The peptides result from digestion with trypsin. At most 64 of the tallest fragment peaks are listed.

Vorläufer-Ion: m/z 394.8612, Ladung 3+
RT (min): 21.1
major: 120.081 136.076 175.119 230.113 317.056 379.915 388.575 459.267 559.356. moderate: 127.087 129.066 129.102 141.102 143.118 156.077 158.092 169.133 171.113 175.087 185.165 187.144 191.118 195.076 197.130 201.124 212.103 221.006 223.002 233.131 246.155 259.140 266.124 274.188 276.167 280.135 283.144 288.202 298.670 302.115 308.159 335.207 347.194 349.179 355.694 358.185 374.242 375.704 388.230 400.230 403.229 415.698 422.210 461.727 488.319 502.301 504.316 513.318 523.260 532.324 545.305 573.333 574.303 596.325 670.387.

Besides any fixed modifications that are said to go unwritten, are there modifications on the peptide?
Yes, as follows: oxidation on M1.

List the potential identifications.
M(ox)LGDGPHANVR [99%]

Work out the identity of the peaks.
- y1-NH3, 158.092
- y1, 175.119
- b2-CH4SO, 197.130
- a2, 233.131
- y2, 274.188
- y5^2+, 298.670
- y6^2+, 347.194
- y7^2+, 375.704
- y3, 388.230
- y4, 459.267
- y9^2+, 461.727
- y5, 596.325

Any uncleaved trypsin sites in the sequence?
No, none.

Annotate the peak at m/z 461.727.
Identity of m/z 461.727: y9^2+ - the last 9 residues (GDGPHANVR), charge 2+.

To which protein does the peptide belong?
ubiquitinyl hydrolase 1 (PTSG_07883, F2UGL5, Salpingoeca rosetta), residues 5329 to 5339.